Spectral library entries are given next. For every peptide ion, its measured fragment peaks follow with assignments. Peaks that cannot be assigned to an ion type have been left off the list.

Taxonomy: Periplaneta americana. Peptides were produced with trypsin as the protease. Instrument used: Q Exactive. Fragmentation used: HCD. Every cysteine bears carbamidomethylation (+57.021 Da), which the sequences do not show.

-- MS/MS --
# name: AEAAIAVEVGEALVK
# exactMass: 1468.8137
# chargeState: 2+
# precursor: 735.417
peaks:
mz=1127.660 int=29 <y11+>
mz=1014.583 int=100 <y10+>
mz=943.542 int=49 <y9+>
mz=844.484 int=38 <y8+>
mz=715.432 int=26 <y7+>
mz=616.369 int=33 <y6+>
mz=527.283 int=7 <b6+>
mz=456.245 int=20 <b5+>
mz=430.301 int=23 <y4+>
mz=428.252 int=10 <a5+>
mz=359.270 int=7 <y3+>
mz=343.162 int=66 <b4+>
mz=327.204 int=7 <int(AAIA)>
mz=315.167 int=11 <a4+>
mz=272.125 int=75 <b3+>
mz=256.166 int=6 <int(AAI)>
mz=246.181 int=8 <y2+>
mz=201.088 int=63 <b2+>
mz=173.093 int=21 <a2+>
mz=147.113 int=9 <y1+>
mz=129.103 int=9 <y1-H2O+>
Conf.: 0.99

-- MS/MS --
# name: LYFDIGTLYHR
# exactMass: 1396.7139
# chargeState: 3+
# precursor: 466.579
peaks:
mz=974.496 int=25 <y8+>
mz=859.471 int=17 <y7+>
mz=746.394 int=73 <y6+>
mz=728.374 int=8 <y6-H2O+>
mz=689.365 int=8 <y5+>
mz=588.325 int=19 <y4+>
mz=475.241 int=20 <y3+>
mz=263.103 int=17 <int(FD)>
mz=249.160 int=46 <a2+>
mz=235.107 int=8 <int(FD-CO)>
mz=229.118 int=33 <int(DI)>
mz=201.124 int=56 <int(DI-CO)>
mz=175.119 int=30 <y1+>
mz=136.076 int=100 <immonium Y>
mz=120.081 int=38 <immonium F>
mz=110.071 int=60 <immonium H>
Conf.: 0.99